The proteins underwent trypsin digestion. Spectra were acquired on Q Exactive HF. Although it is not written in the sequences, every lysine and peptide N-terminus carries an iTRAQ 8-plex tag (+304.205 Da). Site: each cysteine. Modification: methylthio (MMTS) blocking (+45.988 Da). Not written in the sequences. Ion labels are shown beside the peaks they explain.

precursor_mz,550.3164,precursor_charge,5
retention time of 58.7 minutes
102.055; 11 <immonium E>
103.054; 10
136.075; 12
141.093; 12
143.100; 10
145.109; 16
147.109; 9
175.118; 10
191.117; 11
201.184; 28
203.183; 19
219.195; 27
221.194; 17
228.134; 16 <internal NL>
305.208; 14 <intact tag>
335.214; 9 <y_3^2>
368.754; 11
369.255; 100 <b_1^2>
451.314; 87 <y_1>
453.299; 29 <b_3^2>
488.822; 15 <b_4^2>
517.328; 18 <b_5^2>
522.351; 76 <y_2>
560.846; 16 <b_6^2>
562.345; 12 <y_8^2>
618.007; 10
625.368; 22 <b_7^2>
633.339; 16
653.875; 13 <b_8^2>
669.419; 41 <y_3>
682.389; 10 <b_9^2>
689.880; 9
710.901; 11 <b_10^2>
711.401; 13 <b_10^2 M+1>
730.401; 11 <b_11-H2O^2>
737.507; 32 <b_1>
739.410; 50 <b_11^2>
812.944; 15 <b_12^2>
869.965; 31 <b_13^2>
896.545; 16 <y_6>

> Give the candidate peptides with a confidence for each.
KPAAGSEGGGGFNLGGLFAK
ID confidence: 0.99